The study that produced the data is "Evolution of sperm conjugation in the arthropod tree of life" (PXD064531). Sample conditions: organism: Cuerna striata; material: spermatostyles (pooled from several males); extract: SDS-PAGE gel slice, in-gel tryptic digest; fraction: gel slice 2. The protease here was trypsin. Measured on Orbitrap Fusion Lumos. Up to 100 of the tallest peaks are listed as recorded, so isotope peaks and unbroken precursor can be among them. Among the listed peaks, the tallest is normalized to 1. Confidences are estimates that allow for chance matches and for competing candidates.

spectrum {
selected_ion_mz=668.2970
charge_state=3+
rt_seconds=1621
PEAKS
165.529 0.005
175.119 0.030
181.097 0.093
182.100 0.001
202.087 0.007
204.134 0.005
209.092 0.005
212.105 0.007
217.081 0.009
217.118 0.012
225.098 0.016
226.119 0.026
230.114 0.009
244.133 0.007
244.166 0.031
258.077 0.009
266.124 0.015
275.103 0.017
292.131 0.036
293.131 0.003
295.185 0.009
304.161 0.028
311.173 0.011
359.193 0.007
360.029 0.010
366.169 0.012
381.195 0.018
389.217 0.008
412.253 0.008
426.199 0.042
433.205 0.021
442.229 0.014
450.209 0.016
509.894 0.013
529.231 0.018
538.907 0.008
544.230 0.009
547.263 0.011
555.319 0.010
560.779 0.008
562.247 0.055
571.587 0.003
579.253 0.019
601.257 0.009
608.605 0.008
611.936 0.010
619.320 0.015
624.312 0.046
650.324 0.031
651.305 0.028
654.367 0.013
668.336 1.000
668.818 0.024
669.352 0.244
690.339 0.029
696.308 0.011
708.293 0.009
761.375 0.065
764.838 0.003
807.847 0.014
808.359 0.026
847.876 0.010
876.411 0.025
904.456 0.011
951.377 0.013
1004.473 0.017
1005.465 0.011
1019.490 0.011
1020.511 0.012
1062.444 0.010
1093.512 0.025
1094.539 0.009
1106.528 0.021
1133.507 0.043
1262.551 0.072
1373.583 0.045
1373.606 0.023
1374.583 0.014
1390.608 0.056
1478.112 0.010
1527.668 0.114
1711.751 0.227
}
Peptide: YQPSHQEEQDAKEEER, 0.99
Chemical formula: C82H123N25O34
Theoretical neutral mass: 2001.8664 Da
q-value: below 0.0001
Measured neutral mass: 2001.869 Da
Peaks accounted for: y1 175.119; y2 304.161; y3 433.205; y4 562.247; y5 690.339; y6 761.375; y6(2+) 381.195; y7 876.411; y8 1004.473; y9 1133.507; y10 1262.551; y11 1390.608; y12 1527.668; y13(2+) 807.847; y13(3+) 538.907; y14 1711.751; b2 292.131; y4-18 544.230; y11-17 1373.583; y14-17(2+) 847.876; b2-17 275.103; internal SH 225.098; internal QP 226.119; internal HQ 266.124; internal QPSH 450.209; internal PSHQE 579.253; internal PSHQEE 708.293; y11-17 isotope 1374.583